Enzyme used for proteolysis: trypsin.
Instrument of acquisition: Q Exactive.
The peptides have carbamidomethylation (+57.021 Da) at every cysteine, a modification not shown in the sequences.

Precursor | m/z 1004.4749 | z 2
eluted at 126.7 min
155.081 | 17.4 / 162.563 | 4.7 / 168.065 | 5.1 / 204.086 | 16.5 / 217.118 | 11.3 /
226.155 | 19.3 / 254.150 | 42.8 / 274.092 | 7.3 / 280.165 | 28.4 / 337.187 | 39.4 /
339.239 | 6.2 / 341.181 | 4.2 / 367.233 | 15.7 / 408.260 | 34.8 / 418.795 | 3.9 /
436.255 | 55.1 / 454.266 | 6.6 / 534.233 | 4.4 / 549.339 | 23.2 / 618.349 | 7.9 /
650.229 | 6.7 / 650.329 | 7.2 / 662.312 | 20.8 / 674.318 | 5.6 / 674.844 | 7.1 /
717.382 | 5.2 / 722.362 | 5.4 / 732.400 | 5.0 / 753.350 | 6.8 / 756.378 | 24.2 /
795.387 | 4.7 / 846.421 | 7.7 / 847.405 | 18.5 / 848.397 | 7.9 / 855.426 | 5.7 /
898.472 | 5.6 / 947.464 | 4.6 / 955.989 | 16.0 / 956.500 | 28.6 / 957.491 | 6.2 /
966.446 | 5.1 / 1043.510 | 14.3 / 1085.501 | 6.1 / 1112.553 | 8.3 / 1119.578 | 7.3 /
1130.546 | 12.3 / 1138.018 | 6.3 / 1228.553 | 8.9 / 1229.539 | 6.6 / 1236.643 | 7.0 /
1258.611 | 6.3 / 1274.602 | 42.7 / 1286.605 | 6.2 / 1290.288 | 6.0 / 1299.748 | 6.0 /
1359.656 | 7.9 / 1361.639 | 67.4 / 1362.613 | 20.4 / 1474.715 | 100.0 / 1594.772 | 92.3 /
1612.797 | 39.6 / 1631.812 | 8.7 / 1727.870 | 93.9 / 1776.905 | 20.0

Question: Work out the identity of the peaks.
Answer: 217.118: y2, 722.362: y7, 956.500: y9, 1043.510: y10, 1130.546: y11, 1274.602: y13, 1361.639: y14, 1474.715: y15, 1727.870: y18, 534.233: b5, 1112.553: y11-H2O, 1612.797: y17-H2O, 855.426: y18-H2O^2, 280.165: b3-H3PO4, 337.187: b4-H3PO4, 436.255: b5-H3PO4, 549.339: b6-H3PO4, 155.081: internal PG, 254.150: internal PGV, 367.233: internal LPGV, 454.266: internal PGVLS

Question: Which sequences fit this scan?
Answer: S[Phospho]LPGVLSGSSSPHLGTAYTP - 99%

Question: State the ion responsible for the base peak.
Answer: m/z 1474.715 is due to y15, that is, the last 15 residues (LSGSSSPHLGTAYTP), charge 1+.